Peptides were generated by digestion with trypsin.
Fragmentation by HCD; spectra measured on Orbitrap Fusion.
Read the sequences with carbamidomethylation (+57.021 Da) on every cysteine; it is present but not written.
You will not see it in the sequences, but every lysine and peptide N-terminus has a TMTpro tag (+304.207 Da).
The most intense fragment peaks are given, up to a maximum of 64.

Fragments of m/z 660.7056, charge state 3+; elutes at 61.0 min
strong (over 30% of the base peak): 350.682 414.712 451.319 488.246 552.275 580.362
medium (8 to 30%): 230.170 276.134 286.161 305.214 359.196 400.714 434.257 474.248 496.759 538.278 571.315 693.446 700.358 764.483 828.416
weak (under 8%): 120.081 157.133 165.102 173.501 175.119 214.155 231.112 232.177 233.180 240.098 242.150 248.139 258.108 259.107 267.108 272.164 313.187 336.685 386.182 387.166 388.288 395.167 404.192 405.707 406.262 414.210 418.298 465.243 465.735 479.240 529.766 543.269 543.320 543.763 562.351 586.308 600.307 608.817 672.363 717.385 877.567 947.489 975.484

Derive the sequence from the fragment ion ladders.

The neutral mass of the precursor (m/z 660.7056, 3+) is 1979.095 Da.

y ions read from the C-terminal end; the starting point is water plus a proton (19.018):
y1 451.319: +432.301 = K(+304.21)
y2 580.362: +129.043 = E
y3 693.446: +113.084 = L/I
y4 764.483: +71.037 = A
y5 877.567: +113.084 = L/I
From the final y ion to the full peptide (MH+): 1102.54 = a gap that this step does not resolve

b ions, from the N-terminus, starting at a proton (1.007):
b1 434.257: +433.250 = E with the terminal +304.21
b2 571.315: +137.058 = H
b3 700.358: +129.043 = E
b4 828.416: +128.058 = Q
b5 975.484: +147.068 = F

Joining the ladders at b 975.484 and y 877.567: 128.06 = Q

The matching peptide is EHEQFQLAIEK; 1979.097 Da is its calculated mass. The steps do not tell L from I, so the letters chosen there are not shown by the ladders.

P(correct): 99%
Assigned peaks: F immonium = 120.08, internal QL-CO = 214.16, internal EQ-H2O = 240.10, internal QL = 242.15, internal QF-CO = 248.14, internal EQ = 258.11, internal HE = 267.11, internal QF = 276.13, b2 2+ = 286.16, whole tag = 305.21, internal QLA = 313.19, b3 2+ = 350.68, internal HEQ = 395.17, internal QFQ = 404.19, b4-H2O 2+ = 405.71, a1 = 406.26, b4 2+ = 414.71, b1 = 434.26, y1 = 451.32, b5-H2O 2+ = 479.24, b5 2+ = 488.25, b6-H2O 2+ = 543.27, a2 = 543.32, b6-NH3 2+ = 543.76, b6 2+ = 552.28, y2-H2O = 562.35, b2 = 571.32, y2 = 580.36, b7-NH3 2+ = 600.31, b7 2+ = 608.82, a3 = 672.36, y3 = 693.45, b3 = 700.36, y4 = 764.48, b4 = 828.42, y5 = 877.57, a5 = 947.49, b5 = 975.48